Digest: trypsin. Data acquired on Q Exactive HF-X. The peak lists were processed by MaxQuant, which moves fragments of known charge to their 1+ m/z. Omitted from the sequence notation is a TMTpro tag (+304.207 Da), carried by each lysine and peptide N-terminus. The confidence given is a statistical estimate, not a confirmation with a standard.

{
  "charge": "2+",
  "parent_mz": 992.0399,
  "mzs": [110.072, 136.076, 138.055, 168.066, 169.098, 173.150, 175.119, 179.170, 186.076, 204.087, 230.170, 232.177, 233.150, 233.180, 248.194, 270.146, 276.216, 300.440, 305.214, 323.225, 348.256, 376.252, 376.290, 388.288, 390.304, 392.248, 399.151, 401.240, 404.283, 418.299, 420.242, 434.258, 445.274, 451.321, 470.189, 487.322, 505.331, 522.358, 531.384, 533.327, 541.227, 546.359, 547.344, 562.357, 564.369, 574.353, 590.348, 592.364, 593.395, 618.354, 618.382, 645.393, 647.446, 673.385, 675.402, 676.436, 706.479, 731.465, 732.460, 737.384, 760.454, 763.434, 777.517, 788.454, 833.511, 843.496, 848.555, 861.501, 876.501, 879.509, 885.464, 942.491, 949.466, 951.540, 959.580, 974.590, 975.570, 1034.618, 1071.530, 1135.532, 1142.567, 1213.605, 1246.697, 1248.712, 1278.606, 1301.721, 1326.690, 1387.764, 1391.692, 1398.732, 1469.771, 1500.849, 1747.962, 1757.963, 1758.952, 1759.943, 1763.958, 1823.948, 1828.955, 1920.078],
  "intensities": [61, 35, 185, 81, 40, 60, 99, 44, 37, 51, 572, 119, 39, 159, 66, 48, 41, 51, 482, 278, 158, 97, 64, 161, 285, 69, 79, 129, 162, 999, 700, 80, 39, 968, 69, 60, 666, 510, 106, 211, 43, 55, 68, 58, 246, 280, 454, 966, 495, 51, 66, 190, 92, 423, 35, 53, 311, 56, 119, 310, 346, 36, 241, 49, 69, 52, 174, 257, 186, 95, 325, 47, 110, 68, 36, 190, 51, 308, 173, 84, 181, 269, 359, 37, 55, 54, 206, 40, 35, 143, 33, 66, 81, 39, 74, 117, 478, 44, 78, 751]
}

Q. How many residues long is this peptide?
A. It has 14 residues.

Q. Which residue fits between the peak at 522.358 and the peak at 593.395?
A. Spacing 71.037 -> alanine (A), residue mass 71.037.

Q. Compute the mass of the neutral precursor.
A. Take the m/z, subtract 1.00728, multiply what remains by 2, and you get 1982.065 Da.

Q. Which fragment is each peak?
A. y1 451.321; y2 522.358; y3 593.395; y4 706.479; y5 777.517; y6 848.555; y8 1034.618; y10 1246.697; b1 420.242; b2 533.327; b3 590.348; b4 737.384; b6 949.466; b8 1135.532; y7-H2O 959.580; b4-CH4SO 673.385; b6-CH4SO 885.464; b7-CH4SO 942.491; b8-CH4SO 1071.530; b9-CH4SO 1142.567; b10-CH4SO 1213.605; b11-CH4SO 1326.690; a1 392.248; a2 505.331; a3 562.357; int. PDGE 399.151; int. PDGEA 470.189; int. PDGEAA 541.227; cleaved tag 305.214

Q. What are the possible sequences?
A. DLGM[+15.9949]PDGEAALAAK (confidence 0.99)

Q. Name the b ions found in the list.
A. b1, b2, b3, b4, b6 and b8.

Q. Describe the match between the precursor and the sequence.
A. Taking 992.0393 as the calculated m/z, the error equals +0.6 ppm.